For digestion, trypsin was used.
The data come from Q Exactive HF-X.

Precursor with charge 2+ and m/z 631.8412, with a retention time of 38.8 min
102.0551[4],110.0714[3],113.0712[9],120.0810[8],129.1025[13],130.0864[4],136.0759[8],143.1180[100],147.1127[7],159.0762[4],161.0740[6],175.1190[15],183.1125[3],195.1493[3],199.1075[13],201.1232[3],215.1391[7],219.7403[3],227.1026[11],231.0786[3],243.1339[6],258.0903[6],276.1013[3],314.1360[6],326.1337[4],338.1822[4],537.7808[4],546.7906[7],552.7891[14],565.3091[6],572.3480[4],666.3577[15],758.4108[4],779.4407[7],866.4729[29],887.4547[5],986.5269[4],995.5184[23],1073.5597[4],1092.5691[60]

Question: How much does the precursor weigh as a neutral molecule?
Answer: 1261.668 Da, from (m/z − 1.00728) × 2.

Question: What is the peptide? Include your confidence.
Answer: [Carbamidomethyl]-IPESLTNIYR
Posterior probability: 90%
Next best: none found

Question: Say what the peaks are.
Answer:
  102.06 immonium E
  136.08 immonium Y
  143.12 a1
  175.12 y1
  183.11 int SL-H2O
  199.11 int PE-CO
  201.12 int SL
  215.14 int LT
  227.10 int PE
  314.14 int PES
  338.18 y2
  537.78 y9-H2O++
  546.79 y9++
  565.31 y4
  666.36 y5
  779.44 y6
  866.47 y7
  995.52 y8
  1092.57 y9